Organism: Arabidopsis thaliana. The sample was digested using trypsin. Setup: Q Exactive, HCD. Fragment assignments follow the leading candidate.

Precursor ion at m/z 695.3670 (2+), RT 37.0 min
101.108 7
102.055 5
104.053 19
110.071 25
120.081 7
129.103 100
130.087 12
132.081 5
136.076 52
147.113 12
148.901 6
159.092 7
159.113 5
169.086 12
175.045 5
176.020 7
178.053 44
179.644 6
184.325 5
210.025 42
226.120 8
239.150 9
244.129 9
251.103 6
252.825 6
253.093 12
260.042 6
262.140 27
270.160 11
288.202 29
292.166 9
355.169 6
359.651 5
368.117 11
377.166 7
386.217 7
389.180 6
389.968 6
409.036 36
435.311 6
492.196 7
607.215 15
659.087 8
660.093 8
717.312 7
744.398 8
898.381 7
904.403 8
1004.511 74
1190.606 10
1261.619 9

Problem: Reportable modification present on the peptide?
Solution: Negative.

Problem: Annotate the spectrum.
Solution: {"288.202": "y2+", "744.398": "y6+", "1004.511": "y8+", "1261.619": "y10+", "386.217": "b3+", "101.108": "a1+", "136.076": "immonium Y", "159.092": "immonium W"}

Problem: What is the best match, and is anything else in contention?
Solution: KAWPYVQNDLR [0.99]

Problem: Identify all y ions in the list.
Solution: y2, y6, y8 and y10.

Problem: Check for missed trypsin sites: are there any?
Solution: 1; cleavage was missed after K1.